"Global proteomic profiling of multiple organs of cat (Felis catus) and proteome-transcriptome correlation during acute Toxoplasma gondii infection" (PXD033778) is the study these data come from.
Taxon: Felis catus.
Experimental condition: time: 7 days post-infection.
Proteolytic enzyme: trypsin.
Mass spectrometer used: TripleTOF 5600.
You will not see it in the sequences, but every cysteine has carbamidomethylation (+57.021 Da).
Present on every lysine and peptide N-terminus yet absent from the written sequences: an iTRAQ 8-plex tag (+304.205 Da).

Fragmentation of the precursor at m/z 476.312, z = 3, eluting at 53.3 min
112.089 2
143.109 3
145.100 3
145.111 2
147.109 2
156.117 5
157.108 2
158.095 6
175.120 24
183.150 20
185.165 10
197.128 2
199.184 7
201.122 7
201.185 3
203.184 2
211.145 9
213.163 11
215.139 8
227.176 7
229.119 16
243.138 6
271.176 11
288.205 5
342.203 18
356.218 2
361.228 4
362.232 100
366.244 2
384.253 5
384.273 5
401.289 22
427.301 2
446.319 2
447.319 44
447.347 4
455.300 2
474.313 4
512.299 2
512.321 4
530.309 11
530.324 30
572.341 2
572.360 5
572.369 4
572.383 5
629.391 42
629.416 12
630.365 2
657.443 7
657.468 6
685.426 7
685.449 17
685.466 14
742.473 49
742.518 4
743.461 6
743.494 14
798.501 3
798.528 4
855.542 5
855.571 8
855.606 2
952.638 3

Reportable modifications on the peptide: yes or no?
No, nothing to report.

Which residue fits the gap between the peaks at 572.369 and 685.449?
A gap of 113.080 fits leucine or isoleucine (L/I), residue mass 113.084.

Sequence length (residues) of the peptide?
Length: 10 residues.

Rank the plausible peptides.
- GLPILVELLR (99%)

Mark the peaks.
362.232 -> b1 | 742.473 -> y6 | 447.319 -> a2 | 629.391 -> y5 | 530.324 -> y4 | 175.120 -> y1 | 401.289 -> y3 | 342.203 -> int(LVE) | 685.449 -> b4 | 229.119 -> int(VE) | 271.176 -> y2-NH3 | 211.145 -> int(LP) | 855.571 -> y7 | 227.176 -> int(IL) | 201.122 -> int(VE-CO) | 158.095 -> y1-NH3 | 288.205 -> y2 | 384.253 -> y3-NH3 | 572.369 -> b3 | 512.321 -> y4-H2O | 798.528 -> b5 | 952.638 -> y8 | 157.108 -> y1-H2O | 356.218 -> int(ELL)

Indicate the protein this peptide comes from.
Catenin delta 2 (CTNND2, A0ABI7XRI5), residues 922 to 931 (not unique: other genes encoding it, 1).

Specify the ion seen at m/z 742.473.
mz=742.473; ion=y6; description=the last 6 residues (LVELLR), charge 1+